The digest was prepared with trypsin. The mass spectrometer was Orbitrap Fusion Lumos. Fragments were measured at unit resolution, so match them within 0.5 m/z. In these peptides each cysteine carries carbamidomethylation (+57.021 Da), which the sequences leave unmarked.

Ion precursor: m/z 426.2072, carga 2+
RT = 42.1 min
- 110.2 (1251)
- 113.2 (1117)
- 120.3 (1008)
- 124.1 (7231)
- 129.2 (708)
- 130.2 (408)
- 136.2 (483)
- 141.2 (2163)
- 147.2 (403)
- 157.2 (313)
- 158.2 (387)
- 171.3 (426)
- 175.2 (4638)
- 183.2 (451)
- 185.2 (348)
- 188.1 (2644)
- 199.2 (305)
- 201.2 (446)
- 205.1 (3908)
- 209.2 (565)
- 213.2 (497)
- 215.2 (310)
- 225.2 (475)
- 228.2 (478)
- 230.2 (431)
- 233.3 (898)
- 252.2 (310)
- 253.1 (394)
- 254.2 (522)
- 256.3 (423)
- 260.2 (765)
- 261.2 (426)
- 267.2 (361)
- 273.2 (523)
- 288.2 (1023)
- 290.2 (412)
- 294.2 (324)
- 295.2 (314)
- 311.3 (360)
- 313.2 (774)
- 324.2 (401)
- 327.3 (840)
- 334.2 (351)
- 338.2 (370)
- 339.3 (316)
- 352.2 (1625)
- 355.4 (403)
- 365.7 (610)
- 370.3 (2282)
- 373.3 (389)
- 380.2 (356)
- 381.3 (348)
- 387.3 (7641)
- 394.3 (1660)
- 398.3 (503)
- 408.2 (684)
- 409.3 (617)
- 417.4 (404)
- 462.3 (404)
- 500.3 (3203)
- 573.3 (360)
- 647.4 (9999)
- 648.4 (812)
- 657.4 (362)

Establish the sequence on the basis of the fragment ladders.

From precursor m/z 426.2072 and charge 2+, the neutral mass comes to 850.400 Da.

y series, C-terminal end first, starting from the mass of water plus a proton (19.018):
y1 175.2: +156.2 = R
y2 290.2: +115.0 = D
y3 387.3: +97.1 = P
y4 500.3: +113.0 = L/I
y5 647.4: +147.1 = F
Subtract the last y ion from the whole peptide (MH+): 204.0 = a mass that would fit F + G, or G + M(+15.99)

From the N-terminus, the b series, with one proton (1.007) as its origin:
b2 205.1: +204.1 = a mass that would fit F + G, or G + M(+15.99)
b3 352.2: +147.1 = F

So far the sequence reads [204.1]FLPDR, with masses in place of the unread parts. Any L could be I.

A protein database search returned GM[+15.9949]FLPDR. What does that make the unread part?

- GM[+15.9949]: calculated 204.057, observed 204.1
Peptide mass: 850.401 Da (calculated).

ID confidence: 99%
Fragment ions: 175.2 -> y1, 290.2 -> y2, 387.3 -> y3, 500.3 -> y4, 647.4 -> y5, 205.1 -> b2, 352.2 -> b3, 157.2 -> y1-H2O, 158.2 -> y1-NH3, 273.2 -> y2-NH3, 370.3 -> y3-NH3, 188.1 -> b2-NH3, 334.2 -> b3-H2O, 120.3 -> immonium F, 648.4 -> y5 isotope